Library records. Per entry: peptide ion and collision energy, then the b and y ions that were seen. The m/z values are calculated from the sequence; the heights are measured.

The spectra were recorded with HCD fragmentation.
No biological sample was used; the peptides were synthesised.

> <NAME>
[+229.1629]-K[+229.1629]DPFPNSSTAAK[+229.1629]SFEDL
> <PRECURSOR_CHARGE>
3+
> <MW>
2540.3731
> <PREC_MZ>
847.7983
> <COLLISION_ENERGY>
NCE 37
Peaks
132.102 2 <y1>
294.218 2 <b1++>
351.731 100 <b2++>
400.258 7 <b3++>
473.792 23 <b4++>
522.318 2 <b5++>
579.340 12 <b6++>
587.428 6 <b1>
622.856 5 <b7++>
666.372 3 <b8++>
702.455 22 <b2>
716.895 5 <b9++>
752.414 3 <b10++>
946.576 9 <b4>
967.530 6 <y6>
1038.567 7 <y7>
1109.604 4 <y8>
1210.652 3 <y9>
1297.684 3 <y10>
1384.716 2 <y11>
1595.811 3 <y13>

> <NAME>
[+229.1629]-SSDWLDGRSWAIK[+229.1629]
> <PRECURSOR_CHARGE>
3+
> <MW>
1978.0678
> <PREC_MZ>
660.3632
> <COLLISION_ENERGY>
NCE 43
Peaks
317.202 16 <b1>
376.276 69 <y1>
404.234 8 <b2>
489.360 35 <y2>
519.261 100 <b3>
523.819 66 <y7++>
560.397 35 <y3>
573.791 5 <b8++>
581.333 2 <y8++>
637.875 2 <y9++>
705.341 28 <b4>
710.346 3 <b10++>
730.914 10 <y10++>
745.865 4 <b11++>
746.476 9 <y4>
788.428 2 <y11++>
818.425 11 <b5>
833.508 14 <y5>
933.452 22 <b6>
990.473 2 <b7>

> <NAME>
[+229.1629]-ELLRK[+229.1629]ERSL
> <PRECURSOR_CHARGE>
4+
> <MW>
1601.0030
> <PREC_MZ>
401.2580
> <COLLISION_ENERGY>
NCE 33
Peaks
132.102 10 <y1>
219.134 9 <y2>
339.884 6 <y6+++>
359.213 100 <b1>
366.918 3 <b5+++>
371.245 13 <b4++>
375.235 14 <y3>
377.578 31 <y7+++>
409.932 26 <b6+++>
415.273 54 <y8+++>
431.271 52 <y5++>
461.966 20 <b7+++>
472.297 94 <b2>
490.977 6 <b8+++>
504.278 14 <y4>
585.381 11 <b3>
614.395 13 <b6++>

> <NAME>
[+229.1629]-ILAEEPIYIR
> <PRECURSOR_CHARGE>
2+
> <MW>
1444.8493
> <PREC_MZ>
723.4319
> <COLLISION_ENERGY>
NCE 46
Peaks
175.119 100 <y1>
288.203 16 <y2>
343.254 89 <b1>
451.266 14 <y3>
456.338 73 <b2>
527.375 63 <b3>
564.350 4 <y4>
656.418 87 <b4>
661.403 72 <y5>
785.461 89 <b5>
790.446 15 <y6>
882.513 14 <b6>
919.488 4 <y7>
990.525 8 <y8>
995.597 5 <b7>
1103.609 12 <y9>

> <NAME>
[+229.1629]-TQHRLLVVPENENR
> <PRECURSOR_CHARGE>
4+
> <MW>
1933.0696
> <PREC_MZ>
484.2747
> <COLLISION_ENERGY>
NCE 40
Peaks
175.119 17 <y1>
251.484 3 <b4+++>
289.162 18 <y2>
298.671 1 <b3++>
326.873 2 <b6+++>
331.218 3 <b1>
376.722 37 <b4++>
379.675 9 <y6++>
418.204 7 <y3>
433.264 33 <b5++>
459.276 4 <b2>
489.806 100 <b6++>
532.247 33 <y4>
539.340 75 <b7++>
588.874 18 <b8++>
596.335 4 <b3>
661.290 25 <y5>
701.922 1 <b10++>
758.343 35 <y6>
865.521 1 <b5>
978.605 5 <b6>
1077.673 4 <b7>

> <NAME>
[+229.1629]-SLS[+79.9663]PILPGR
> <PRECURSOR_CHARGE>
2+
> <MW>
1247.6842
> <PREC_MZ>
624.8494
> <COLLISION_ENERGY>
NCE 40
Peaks
175.119 54 <y1>
232.140 6 <y2>
317.202 45 <b1>
329.193 84 <y3>
430.286 29 <b2>
442.277 34 <y4>
555.361 3 <y5>
652.414 100 <y6>
807.422 8 <b5>
920.506 4 <b6>